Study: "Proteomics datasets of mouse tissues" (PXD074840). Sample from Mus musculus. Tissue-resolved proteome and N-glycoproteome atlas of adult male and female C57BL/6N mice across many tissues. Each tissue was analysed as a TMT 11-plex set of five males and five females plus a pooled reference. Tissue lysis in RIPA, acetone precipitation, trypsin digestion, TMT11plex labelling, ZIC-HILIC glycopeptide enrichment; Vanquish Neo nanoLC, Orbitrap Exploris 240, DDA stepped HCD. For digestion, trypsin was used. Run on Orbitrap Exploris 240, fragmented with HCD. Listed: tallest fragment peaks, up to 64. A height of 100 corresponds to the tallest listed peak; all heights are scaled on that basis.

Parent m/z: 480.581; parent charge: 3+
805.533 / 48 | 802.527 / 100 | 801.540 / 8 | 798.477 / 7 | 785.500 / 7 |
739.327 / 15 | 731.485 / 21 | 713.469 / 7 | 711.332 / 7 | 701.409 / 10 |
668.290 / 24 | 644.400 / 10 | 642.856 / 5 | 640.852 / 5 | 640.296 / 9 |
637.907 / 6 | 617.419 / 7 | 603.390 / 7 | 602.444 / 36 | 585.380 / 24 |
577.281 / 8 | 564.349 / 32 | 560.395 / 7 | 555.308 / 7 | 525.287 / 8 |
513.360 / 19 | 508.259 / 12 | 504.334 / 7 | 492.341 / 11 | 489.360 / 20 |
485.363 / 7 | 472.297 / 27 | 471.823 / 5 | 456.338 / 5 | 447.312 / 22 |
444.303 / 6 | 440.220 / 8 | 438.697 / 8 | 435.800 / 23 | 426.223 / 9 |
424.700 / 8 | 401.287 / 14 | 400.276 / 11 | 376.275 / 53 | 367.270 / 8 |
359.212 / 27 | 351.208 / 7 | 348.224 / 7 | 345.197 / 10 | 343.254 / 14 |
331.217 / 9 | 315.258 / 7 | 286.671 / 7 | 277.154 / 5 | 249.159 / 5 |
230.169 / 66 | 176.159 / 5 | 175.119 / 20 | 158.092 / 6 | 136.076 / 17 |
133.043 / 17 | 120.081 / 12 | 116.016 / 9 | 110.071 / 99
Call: [+229.1629]-DYC[+57.0215]AHYLIR
How sure: high, 99%
Not ruled out: none close
Mods: a TMT 6/10/11-plex tag on the N-terminus and carbamidomethylation on C3 | Cleavages seen: 7 of 8 | Source protein: NADH dehydrogenase [ubiquinone] 1 beta subcomplex subunit 7 (Ndufb7, Q9CR61) | Protein's organism: Mus musculus | Order taken from the database: none
Fragment assignments: imm. H = 110.07; imm. C(cam) = 133.04; imm. Y = 136.08; y1-NH3 = 158.09; y1 = 175.12; intact tag = 230.17; b1 = 345.20; y5++ = 351.21; y3 = 401.29; b5++ = 438.70; b2 = 508.26; y4 = 564.35; a3 = 640.30; b3 = 668.29; y5 = 701.41; a4 = 711.33; b4 = 739.33